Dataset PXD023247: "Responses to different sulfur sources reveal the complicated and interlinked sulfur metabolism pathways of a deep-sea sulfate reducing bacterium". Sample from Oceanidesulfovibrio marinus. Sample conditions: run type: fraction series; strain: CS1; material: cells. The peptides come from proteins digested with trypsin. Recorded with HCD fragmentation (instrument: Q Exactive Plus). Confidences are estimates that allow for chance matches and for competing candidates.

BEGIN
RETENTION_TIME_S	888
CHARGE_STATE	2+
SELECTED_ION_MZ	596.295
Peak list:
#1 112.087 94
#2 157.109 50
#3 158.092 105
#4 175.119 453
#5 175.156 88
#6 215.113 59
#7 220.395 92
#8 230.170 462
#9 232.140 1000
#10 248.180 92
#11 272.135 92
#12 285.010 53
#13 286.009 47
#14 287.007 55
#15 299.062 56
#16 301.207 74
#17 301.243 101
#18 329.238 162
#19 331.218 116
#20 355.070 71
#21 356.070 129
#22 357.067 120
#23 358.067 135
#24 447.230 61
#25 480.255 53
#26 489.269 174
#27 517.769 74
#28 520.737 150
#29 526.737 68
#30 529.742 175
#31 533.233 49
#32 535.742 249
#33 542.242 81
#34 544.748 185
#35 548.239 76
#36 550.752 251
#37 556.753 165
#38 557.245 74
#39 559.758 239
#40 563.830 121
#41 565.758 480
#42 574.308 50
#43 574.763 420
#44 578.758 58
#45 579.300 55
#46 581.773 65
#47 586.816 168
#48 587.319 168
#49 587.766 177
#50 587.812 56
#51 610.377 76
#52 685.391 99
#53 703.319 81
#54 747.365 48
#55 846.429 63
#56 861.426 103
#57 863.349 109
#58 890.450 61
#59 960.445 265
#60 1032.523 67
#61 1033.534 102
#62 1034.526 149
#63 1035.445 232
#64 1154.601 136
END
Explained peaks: 175.119 (y1 +R), 232.140 (y2 +G), 703.319 (y6), 863.349 (y7 +C[+57.0215]), 329.238 (b1 +[+229.1629]-V), 489.269 (b2 +C[+57.0215]), 685.391 (b4 +PV), 960.445 (b6 +C[+57.0215]D), 157.109 (y1-H2O), 158.092 (y1-NH3), 215.113 (y2-NH3), 301.243 (a1), 112.087 (imm R-NH3), 230.170 (whole tag)
Assignment: [+229.1629]-VC[+57.0215]PVC[+57.0215]DGR - near certain
Formula: C45[13C]4H83N14[15N]O15S2
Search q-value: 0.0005
Neutral mass: 1190.575 Da
Stretches of unproven order: P3-V4, C5-D6